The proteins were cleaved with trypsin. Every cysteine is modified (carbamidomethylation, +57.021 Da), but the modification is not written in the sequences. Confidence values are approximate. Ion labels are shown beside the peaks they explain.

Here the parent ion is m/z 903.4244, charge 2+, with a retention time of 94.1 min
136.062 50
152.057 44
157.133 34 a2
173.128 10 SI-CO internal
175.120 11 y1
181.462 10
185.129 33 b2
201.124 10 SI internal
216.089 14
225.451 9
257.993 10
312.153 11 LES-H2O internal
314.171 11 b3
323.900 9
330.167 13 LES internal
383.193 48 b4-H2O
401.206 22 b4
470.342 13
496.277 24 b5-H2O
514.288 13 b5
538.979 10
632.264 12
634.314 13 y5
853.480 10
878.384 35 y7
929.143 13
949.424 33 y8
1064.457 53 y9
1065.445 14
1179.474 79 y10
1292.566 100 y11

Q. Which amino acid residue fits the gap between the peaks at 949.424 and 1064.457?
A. The peaks are 115.033 apart, matching asparagine (N) with deamidation with residue mass 115.027.

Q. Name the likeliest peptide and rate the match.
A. ALESIIDN[Deamidated]ADETTQER
Conf.: 99%

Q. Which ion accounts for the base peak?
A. The peak at m/z 1292.566 is the ion y11, which here means the last 11 residues (IDNADETTQER), charge 1+.

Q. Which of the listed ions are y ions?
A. y1, y5, y7, y8, y9, y10 and y11.